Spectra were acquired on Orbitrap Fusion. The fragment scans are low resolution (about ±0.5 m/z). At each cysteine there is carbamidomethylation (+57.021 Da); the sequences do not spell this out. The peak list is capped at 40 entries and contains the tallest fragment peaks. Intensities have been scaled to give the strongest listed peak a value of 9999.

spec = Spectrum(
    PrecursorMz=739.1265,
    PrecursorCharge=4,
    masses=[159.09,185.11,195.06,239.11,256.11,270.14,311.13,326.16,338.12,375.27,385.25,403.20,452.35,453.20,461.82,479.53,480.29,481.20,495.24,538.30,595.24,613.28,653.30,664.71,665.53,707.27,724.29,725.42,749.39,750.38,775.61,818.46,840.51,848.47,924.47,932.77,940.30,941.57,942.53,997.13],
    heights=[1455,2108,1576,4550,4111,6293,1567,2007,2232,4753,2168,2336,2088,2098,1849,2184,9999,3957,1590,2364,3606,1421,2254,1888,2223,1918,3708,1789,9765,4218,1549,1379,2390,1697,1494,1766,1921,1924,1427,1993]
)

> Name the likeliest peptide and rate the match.
THTQGQAFSLSVFHHWQIVPGDPLDK(+8.01)
Certainty: 99%

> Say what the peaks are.
y2 at 270.14; y4 at 480.29; y5 at 595.24; y7 at 749.39; y7++ at 375.27; y8 at 848.47; y13++ at 775.61; b2 at 239.11; b6 at 653.30; b7 at 724.29; b17++ at 997.13; b7-NH3 at 707.27; Imm-W at 159.09; y4 M+1 at 481.20; b7 M+1 at 725.42; y7 M+1 at 750.38

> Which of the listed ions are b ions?
b2, b6, b7 and b17.